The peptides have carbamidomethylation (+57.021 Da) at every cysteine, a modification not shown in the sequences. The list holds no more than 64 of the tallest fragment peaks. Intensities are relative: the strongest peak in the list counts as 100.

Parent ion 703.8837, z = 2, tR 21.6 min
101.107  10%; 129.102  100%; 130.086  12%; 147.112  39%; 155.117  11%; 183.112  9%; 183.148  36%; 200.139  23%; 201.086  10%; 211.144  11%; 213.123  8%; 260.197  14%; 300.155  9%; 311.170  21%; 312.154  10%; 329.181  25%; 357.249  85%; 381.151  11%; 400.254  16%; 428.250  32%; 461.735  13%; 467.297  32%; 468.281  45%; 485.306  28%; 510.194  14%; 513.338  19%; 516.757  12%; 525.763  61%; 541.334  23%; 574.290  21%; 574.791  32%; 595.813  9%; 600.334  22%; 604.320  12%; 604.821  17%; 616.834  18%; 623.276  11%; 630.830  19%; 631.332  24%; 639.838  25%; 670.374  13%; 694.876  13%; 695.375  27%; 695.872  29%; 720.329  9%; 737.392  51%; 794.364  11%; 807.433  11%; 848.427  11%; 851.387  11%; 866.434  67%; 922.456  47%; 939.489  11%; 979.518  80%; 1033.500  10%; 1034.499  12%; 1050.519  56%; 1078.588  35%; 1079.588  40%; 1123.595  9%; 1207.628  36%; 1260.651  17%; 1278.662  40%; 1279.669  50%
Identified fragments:
129.102 y1-H2O
357.249 y3
979.518 y8
866.434 y7
525.763 b9 2+
1050.519 b9
737.392 y6
1279.669 y11 iso1
922.456 b8
468.281 y4-NH3
1278.662 y11
1079.588 y9 iso1
147.112 y1
183.148 int(PI-CO)
1207.628 y10
1078.588 y9
428.250 b4
467.297 y4-H2O
695.872 parent-NH3 2+ iso1
485.306 y4
695.375 parent-NH3 2+
639.838 y11 2+
329.181 b3
631.332 b11 2+ iso1
541.334 b5
200.139 b2
600.334 y5
311.170 b3-H2O
574.290 b10 2+
630.830 b11 2+
513.338 a5
604.821 y10 2+ iso1
1260.651 b11
400.254 a4
510.194 int(EHDQ)
260.197 y2
461.735 b8 2+
694.876 parent-H2O 2+
670.374 b6
516.757 b9-H2O 2+
1034.499 b9-NH3 iso1
130.086 y1-NH3
604.320 y10 2+
211.144 int(PI)
381.151 int(HDQ)
848.427 y7-H2O
807.433 b7
101.107 a1
201.086 int(AE)
312.154 b3-NH3
1033.500 b9-NH3
183.112 b2-NH3
300.155 int(AEV)
Putative IDs: {"KAEVIEHDQPIK": "99%"}
Modifications: none | Molecular formula: C62H103N17O20 | Theoretical neutral mass: 1405.7565 Da | Mass error: -2.6 ppm

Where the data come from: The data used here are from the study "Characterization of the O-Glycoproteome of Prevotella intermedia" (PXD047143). Source species: Prevotella intermedia ATCC 25611 = DSM 20706. Conditions of this sample: strain: ATCC 25611. Enzymatic digestion was performed using trypsin. Spectra were acquired on Orbitrap Fusion Lumos.